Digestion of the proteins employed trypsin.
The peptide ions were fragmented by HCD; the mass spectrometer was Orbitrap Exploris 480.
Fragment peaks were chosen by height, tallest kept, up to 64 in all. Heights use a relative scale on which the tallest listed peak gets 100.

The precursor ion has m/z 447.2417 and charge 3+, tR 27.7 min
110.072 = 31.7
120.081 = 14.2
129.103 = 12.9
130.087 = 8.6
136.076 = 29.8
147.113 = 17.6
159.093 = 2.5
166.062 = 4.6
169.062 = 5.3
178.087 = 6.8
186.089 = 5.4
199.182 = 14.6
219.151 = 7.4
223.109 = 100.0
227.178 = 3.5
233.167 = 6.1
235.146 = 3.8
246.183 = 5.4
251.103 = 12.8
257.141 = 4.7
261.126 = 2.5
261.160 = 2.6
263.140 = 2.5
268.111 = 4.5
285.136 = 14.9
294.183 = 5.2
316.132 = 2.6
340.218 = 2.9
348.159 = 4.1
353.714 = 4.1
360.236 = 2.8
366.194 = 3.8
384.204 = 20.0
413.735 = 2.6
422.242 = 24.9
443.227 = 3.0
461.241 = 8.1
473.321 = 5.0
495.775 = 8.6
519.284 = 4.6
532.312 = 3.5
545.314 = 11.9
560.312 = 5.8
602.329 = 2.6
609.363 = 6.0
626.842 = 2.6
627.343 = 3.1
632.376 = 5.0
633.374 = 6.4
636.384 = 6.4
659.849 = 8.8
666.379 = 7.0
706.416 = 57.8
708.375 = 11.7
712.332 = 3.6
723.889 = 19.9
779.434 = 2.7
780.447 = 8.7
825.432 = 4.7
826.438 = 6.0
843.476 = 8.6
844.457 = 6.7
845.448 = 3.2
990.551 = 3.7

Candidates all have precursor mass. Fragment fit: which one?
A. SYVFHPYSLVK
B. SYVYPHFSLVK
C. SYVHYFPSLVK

Answer: A
Ion types: b and y; matched: 12 for A, 7 for B and 7 for C.

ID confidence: 0.99
Fragment assignments:
  147.113 y1
  246.183 y2
  609.363 y5
  706.416 y6
  353.714 y6^2
  843.476 y7
  422.242 y7^2
  990.551 y8
  495.775 y8^2
  545.314 y9^2
  626.842 y10^2
  251.103 b2
  129.103 y1-H2O
  130.087 y1-NH3
  223.109 a2
  235.146 internal YV-CO
  257.141 internal FH-CO
  261.126 internal PY
  263.140 internal YV
  285.136 internal FH
  348.159 internal PYS
  384.204 internal VFH
  461.241 internal PYSL
  560.312 internal PYSLV
  110.072 immonium H
  120.081 immonium F
  136.076 immonium Y
  627.343 y10^2 M+1